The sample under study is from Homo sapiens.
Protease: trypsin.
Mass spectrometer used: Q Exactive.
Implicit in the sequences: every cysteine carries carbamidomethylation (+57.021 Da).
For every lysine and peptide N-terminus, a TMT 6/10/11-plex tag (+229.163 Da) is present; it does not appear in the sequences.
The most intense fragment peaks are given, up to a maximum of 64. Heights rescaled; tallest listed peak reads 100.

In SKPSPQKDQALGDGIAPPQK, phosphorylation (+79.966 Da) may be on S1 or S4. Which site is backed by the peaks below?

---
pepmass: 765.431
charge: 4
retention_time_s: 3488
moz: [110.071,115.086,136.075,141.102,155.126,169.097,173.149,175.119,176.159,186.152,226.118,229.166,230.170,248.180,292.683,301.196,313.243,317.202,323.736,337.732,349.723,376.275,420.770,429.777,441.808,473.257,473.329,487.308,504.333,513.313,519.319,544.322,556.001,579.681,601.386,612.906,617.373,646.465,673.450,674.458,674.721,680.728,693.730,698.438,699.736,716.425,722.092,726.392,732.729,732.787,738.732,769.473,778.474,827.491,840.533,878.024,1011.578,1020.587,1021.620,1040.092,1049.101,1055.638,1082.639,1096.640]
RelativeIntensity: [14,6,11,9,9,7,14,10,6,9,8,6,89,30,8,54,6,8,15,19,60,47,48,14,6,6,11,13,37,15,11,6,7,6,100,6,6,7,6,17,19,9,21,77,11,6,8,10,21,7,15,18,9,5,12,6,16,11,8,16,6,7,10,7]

Localization to S4 is in line with b1 at 317.202, b2^2+ at 337.732 and b2 at 674.458; localization to S1 is not. S4 is the modified position, so the peptide reads SKPS[+79.9663]PQKDQALGDGIAPPQK.

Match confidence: almost certain
Ion assignments: 141.102 -> internal-AP-CO, 169.097 -> internal-AP, 226.118 -> internal-PQ, 230.170 -> whole tag, 292.683 -> y3-NH3^2+, 301.196 -> y3^2+, 317.202 -> b1, 337.732 -> b2^2+, 349.723 -> y4^2+, 376.275 -> y1, 420.770 -> b4-H3PO4^2+, 487.308 -> y2-NH3, 504.333 -> y2, 601.386 -> y3, 646.465 -> a2, 674.458 -> b2, 698.438 -> y4, 726.392 -> b14^3+, 769.473 -> y5, 840.533 -> b4-H3PO4, 1011.578 -> b13-H3PO4^2+, 1040.092 -> b14-H3PO4^2+, 1096.640 -> b15-H3PO4^2+